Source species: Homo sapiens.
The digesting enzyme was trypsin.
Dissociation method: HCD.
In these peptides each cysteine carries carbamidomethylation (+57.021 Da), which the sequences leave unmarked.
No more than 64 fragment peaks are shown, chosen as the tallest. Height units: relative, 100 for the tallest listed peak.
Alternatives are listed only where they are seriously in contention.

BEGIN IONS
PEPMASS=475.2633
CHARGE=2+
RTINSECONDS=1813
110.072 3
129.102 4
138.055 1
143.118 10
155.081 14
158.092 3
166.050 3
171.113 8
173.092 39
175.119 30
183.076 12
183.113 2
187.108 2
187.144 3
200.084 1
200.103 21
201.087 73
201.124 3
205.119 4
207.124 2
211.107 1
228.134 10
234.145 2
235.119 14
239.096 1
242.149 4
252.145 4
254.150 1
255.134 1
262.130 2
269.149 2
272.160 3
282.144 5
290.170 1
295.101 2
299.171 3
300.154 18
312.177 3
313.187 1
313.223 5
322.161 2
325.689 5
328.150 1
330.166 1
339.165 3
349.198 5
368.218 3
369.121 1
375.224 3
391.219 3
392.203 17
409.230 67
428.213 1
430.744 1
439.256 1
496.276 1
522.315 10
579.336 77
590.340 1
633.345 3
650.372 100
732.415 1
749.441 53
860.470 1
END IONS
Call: AQ[+0.9840]VAGLPHR
Posterior probability: 99%
Modifications: deamidation on Q2 | Formula: C41H68N14O12 | Backbone bonds with an ion: 7 of 8 | From protein: Intron Large complex component GCFC2 (GCFC2, P16383) | Position in protein: 52-60 | Taxon: Homo sapiens | Precursor neutral mass: 948.512 Da
Assigned peaks: {"imm. H": 110.072, "int. VA-CO": 143.118, "y1-NH3": 158.092, "int. VA": 171.113, "a2": 173.092, "y1": 175.119, "b2-H2O": 183.076, "b2": 201.087, "int. PH-CO": 207.124, "int. VAG": 228.134, "int. PH": 235.119, "int. AGL": 242.149, "a3": 272.160, "b3-H2O": 282.144, "y5 2+": 290.170, "b3": 300.154, "y2": 312.177, "y6 2+": 325.689, "y7 2+": 375.224, "y3-H2O": 391.219, "y3-NH3": 392.203, "y3": 409.230, "b5": 428.213, "y4": 522.315, "y5": 579.336, "y6-NH3": 633.345, "y6": 650.372, "y7-NH3": 732.415, "y7": 749.441}